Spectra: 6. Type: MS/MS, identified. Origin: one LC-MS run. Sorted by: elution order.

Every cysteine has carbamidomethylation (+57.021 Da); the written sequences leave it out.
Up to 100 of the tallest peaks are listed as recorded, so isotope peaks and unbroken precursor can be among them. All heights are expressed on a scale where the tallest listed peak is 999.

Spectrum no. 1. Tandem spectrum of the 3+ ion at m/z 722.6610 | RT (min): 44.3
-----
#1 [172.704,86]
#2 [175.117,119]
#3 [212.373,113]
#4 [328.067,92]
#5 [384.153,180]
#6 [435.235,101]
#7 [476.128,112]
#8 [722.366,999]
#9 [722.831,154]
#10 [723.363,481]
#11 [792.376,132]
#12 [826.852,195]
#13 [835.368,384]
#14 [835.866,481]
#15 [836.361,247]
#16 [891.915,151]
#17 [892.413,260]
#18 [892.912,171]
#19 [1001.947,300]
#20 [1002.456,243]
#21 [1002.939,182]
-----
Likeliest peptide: YGYIYVDRDNDGNGTCKR
P(correct): 90%
Residues whose order the peaks leave open: G2-Y3, Y5-D11, G12-K17
Marked peaks:
175.117: y1 +R
792.376: y7
835.368: y14^2
891.915: y15^2 +I
1001.947: y17^2 +GY
384.153: b3 +YGY
826.852: y14-17^2
835.866: y14^2 13C
836.361: y14^2 13C2
892.413: y15^2 13C
892.912: y15^2 13C2
1002.456: y17^2 13C

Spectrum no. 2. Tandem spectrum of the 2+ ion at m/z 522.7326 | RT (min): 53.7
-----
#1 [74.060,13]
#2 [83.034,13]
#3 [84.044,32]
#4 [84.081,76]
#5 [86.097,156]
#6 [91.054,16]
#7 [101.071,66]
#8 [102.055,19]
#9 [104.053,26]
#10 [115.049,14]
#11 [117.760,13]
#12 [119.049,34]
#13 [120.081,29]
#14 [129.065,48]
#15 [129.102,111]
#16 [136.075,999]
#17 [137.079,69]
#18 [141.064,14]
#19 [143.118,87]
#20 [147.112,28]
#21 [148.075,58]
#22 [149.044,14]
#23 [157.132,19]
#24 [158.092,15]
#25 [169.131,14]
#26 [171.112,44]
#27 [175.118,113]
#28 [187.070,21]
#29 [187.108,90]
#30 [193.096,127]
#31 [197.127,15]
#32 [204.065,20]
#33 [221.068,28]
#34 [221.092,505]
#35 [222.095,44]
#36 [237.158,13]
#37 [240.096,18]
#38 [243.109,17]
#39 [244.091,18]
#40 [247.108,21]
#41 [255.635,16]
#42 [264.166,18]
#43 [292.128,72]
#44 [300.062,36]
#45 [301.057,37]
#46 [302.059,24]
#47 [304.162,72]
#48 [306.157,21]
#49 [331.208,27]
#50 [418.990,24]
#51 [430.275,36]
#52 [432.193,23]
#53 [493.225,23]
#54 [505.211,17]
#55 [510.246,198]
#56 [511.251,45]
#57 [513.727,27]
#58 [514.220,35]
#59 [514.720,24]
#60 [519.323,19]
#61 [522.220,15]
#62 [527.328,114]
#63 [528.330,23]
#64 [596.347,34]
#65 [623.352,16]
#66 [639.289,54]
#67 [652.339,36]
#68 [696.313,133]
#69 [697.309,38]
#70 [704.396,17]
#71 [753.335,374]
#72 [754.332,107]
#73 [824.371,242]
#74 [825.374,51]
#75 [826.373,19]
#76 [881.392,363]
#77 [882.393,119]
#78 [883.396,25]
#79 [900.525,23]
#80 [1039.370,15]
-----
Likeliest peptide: YGAGGEGFMR
P(correct): 99%
Residues whose order the peaks leave open: G7-F8
Marked peaks:
175.118: y1 +R
306.157: y2 +M
510.246: y4 +GF
639.289: y5 +E
696.313: y6 +G
753.335: y7 +G
824.371: y8 +A
881.392: y9 +G
221.092: b2 +YG
292.128: b3 +A
158.092: y1-17
493.225: y4-17
432.193: y9-18^2
193.096: a2
513.727: p-18^2
514.220: p-17^2
101.071: GA-28 internal
115.049: GG internal
129.065: GA internal
187.070: GE internal
243.109: GAGG internal
244.091: GGE internal
84.044: immonium E-18
102.055: immonium E
104.053: immonium M
120.081: immonium F
136.075: immonium Y
137.079: immonium Y 13C
222.095: b2 13C
511.251: y4 13C
514.720: p-17^2 13C
754.332: y7 13C
825.374: y8 13C
826.373: y8 13C2
882.393: y9 13C
883.396: y9 13C2

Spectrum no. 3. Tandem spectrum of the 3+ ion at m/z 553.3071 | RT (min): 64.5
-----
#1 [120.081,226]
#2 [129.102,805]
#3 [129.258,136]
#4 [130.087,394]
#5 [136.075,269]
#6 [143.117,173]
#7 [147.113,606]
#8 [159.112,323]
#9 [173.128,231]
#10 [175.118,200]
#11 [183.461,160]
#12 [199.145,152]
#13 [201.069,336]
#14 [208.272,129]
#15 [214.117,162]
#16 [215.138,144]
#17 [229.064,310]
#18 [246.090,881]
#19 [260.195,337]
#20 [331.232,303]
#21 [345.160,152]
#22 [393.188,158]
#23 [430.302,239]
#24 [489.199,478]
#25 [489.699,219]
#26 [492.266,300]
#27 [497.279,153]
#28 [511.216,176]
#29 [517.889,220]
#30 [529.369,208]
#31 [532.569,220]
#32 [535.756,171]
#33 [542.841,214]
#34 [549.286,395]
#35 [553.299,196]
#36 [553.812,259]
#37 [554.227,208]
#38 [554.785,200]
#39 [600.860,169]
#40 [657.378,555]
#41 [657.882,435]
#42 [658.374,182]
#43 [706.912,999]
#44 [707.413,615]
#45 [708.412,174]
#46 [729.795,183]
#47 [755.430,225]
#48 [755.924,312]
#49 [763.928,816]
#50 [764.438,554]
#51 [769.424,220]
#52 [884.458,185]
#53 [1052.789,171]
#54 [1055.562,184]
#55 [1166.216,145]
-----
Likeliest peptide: MNVNDRTQAVVVAIK
P(correct): 99%
Residues whose order the peaks leave open: N4-D5, R6-V10
Marked peaks:
147.113: y1 +K
260.195: y2 +I
331.232: y3 +A
430.302: y4 +V
529.369: y5 +V
542.841: y10^2
657.378: y12^2 +ND
706.912: y13^2 +V
763.928: y14^2 +N
246.090: b2 +MN
345.160: b3 +V
129.102: y1-18
130.087: y1-17
229.064: b2-17
199.145: VV internal
214.117: NV internal
657.882: y12^2 13C
707.413: y13^2 13C

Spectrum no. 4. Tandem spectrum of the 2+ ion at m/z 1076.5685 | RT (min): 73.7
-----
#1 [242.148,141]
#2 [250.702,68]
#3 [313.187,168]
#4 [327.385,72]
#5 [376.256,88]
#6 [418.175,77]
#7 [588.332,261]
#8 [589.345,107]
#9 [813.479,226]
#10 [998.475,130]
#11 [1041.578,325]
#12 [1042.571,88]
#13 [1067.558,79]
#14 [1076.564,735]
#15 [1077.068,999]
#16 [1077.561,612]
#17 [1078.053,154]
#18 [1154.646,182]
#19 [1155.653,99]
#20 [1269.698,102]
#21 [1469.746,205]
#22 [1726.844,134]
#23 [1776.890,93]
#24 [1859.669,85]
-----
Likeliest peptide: LQALEQAEDLPMPKPDKTK
P(correct): 99%
Residues whose order the peaks leave open: L1-Q2, E5-Q6, A7-E8, P11-M12, P13-K14, P15-D16, K17-K19
Marked peaks:
376.256: y3 +KTK
588.332: y5 +PD
813.479: y7 +PK
1041.578: y9 +PM
1154.646: y10 +L
1269.698: y11 +D
1469.746: y13 +AE
1726.844: y15 +EQ
242.148: b2 +LQ
313.187: b3 +A
998.475: b9
1776.890: b16
1067.558: p-18^2
1076.564: p^2
1077.068: p^2 13C
1077.561: p^2 13C2
1155.653: y10 13C

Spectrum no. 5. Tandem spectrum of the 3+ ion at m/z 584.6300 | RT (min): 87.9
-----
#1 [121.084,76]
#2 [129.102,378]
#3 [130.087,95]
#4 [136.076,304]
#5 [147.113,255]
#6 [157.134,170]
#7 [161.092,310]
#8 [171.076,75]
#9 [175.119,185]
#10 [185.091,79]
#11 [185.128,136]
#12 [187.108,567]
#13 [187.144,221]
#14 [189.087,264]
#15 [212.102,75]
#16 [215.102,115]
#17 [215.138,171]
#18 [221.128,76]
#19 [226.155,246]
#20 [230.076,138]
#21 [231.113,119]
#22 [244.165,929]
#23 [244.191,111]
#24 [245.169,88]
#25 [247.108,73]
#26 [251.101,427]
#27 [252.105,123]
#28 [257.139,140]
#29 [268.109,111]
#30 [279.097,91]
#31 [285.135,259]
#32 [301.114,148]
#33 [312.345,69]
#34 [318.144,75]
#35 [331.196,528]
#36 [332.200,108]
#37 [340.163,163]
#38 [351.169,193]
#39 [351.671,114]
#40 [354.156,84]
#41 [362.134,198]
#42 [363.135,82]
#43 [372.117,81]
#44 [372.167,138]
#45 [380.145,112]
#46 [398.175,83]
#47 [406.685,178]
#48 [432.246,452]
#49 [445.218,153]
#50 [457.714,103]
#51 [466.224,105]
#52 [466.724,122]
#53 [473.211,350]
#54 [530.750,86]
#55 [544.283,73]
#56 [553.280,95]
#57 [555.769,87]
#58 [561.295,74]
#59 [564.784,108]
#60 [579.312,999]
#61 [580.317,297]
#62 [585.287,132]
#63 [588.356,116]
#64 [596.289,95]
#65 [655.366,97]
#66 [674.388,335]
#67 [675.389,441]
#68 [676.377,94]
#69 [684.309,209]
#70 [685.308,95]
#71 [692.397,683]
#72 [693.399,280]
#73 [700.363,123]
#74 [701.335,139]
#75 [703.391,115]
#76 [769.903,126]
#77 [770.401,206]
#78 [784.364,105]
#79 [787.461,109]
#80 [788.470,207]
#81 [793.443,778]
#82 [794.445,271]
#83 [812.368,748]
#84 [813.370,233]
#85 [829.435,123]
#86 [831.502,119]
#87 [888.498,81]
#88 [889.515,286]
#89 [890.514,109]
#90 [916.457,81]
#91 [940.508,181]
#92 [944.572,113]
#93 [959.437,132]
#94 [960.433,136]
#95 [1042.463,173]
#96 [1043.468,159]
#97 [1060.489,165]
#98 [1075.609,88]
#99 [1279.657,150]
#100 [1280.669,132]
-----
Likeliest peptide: TSFHPNQFTLFTSPK
P(correct): 99%
Residues whose order the peaks leave open: T1-S2, F3-H4, P5-N6
Marked peaks:
147.113: y1 +K
244.165: y2 +P
331.196: y3 +S
432.246: y4 +T
579.312: y5 +F
692.397: y6 +L
793.443: y7 +T
940.508: y8 +F
1279.657: y11 +PNQ
189.087: b2 +TS
473.211: b4 +FH
684.309: b6 +PN
812.368: b7 +Q
406.685: b7^2
959.437: b8 +F
1060.489: b9 +T
530.750: b9^2
129.102: y1-18
130.087: y1-17
226.155: y2-18
674.388: y6-18
171.076: b2-18
318.144: b3-18
398.175: b7-17^2
1042.463: b9-18
161.092: a2
445.218: a4
185.091: SP internal
187.144: TL-28 internal
212.102: PN internal
215.138: TL internal
257.139: FH-28 internal
285.135: FH internal
340.163: PNQ internal
354.156: SFH-18 internal
372.167: SFH internal
245.169: y2 13C
332.200: y3 13C
580.317: y5 13C
685.308: b6 13C
693.399: y6 13C
794.445: y7 13C
813.370: b7 13C
960.433: b8 13C
1043.468: b9-18 13C
1280.669: y11 13C

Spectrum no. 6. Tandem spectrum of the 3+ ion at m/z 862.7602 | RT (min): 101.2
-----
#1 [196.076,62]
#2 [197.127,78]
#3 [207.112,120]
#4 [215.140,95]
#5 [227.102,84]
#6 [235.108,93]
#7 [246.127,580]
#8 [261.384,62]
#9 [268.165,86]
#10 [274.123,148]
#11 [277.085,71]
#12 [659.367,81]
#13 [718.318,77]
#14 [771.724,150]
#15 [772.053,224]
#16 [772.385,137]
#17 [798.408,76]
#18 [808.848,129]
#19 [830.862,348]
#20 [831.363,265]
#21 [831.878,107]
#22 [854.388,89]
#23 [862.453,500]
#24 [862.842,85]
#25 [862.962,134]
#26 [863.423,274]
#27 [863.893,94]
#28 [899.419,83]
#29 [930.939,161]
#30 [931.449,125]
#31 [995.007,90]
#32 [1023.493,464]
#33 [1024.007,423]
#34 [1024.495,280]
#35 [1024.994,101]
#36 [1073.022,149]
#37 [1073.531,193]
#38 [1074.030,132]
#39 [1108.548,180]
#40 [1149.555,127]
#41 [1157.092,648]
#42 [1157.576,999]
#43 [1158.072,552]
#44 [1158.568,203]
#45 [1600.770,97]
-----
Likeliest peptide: CLPAVGQGALAIECRESDEELLR
P(correct): 90%
Residues whose order the peaks leave open: C1-L2, G8-I12, E13-D18, E19-R23
Marked peaks:
659.367: y5
718.318: y11^2
930.939: y16^2
995.007: y17^2 +Q
1023.493: y18^2 +G
1073.022: y19^2 +V
1108.548: y20^2 +A
1157.092: y21^2 +P
274.123: b2 +CL
246.127: a2
268.165: PAV internal
931.449: y16^2 13C
1073.531: y19^2 13C
1074.030: y19^2 13C2

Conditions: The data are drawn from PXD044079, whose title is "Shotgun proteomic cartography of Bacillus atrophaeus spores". Source organism: Bacillus atrophaeus ATCC 9372. Recorded for this sample: strain: ATCC 9372; material: spores; extract: SDS-PAGE single band, trypsin digest. The proteins were cleaved with trypsin. The measurements were made on Q Exactive HF.